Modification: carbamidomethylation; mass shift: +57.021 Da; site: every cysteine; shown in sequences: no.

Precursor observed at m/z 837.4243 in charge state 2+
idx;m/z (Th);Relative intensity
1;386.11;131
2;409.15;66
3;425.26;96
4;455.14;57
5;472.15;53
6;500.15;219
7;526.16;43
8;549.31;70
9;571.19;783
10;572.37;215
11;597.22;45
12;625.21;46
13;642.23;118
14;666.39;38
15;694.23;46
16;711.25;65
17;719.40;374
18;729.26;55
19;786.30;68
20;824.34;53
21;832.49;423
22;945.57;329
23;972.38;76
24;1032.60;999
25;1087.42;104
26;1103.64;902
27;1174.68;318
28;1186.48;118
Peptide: (-17.03)-QNCNAASLLFFLHR
Confidence: very likely
PTMs: cyclisation to pyroglutamate on the N-terminus | Matched intensity: 83% | Observed mass: 1672.834 Da | Order not shown by the fragments: Q1-C3, L12-R14
Interpreted peaks: 425.26 [y3]; 719.40 [y5]; 832.49 [y6]; 945.57 [y7]; 1032.60 [y8]; 1103.64 [y9]; 1174.68 [y10]; 386.11 [b3]; 500.15 [b4]; 571.19 [b5]; 642.23 [b6]; 729.26 [b7]; 625.21 [b6-NH3]; 711.25 [b7-H2O]; 824.34 [b8-H2O]

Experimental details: The sample originates from Arabidopsis thaliana. The protein sample was treated with trypsin for digestion. Measurements were performed with Q Exactive as the instrument.